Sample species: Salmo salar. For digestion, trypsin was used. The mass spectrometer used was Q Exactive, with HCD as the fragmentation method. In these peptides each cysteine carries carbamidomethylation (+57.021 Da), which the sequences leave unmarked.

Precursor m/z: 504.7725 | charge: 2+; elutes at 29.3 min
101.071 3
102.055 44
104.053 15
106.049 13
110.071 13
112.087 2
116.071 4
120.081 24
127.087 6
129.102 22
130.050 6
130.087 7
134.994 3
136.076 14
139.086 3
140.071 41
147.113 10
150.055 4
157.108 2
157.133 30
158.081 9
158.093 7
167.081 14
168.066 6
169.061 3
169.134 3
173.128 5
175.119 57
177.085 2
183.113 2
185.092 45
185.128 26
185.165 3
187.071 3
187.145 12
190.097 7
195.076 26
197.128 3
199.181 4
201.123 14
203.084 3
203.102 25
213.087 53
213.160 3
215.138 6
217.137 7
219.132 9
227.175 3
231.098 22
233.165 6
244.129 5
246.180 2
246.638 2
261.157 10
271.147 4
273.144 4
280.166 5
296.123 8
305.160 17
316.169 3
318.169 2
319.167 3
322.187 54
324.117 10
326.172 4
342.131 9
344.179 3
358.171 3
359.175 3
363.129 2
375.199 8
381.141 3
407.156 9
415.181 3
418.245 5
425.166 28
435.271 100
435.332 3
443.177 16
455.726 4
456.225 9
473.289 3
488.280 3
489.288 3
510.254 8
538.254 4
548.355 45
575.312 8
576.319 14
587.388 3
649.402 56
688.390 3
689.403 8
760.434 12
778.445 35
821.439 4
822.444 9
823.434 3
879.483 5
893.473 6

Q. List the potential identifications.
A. ETETIIFR, high, 99%

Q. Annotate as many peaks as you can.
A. 175.119 -> y1, 322.187 -> y2, 435.271 -> y3, 548.355 -> y4, 649.402 -> y5, 778.445 -> y6, 231.098 -> b2, 157.108 -> y1-H2O, 158.093 -> y1-NH3, 305.160 -> y2-NH3, 418.245 -> y3-NH3, 760.434 -> y6-H2O, 213.087 -> b2-H2O, 342.131 -> b3-H2O, 443.177 -> b4-H2O, 102.055 -> a1, 203.102 -> a2, 187.145 -> int TI-CO, 197.128 -> int TI-H2O, 199.181 -> int II-CO, 215.138 -> int TI, 227.175 -> int II, 233.165 -> int IF-CO, 261.157 -> int IF, 326.172 -> int ETI-H2O, 344.179 -> int ETI, 112.087 -> R-NH3 immonium, 120.081 -> F immonium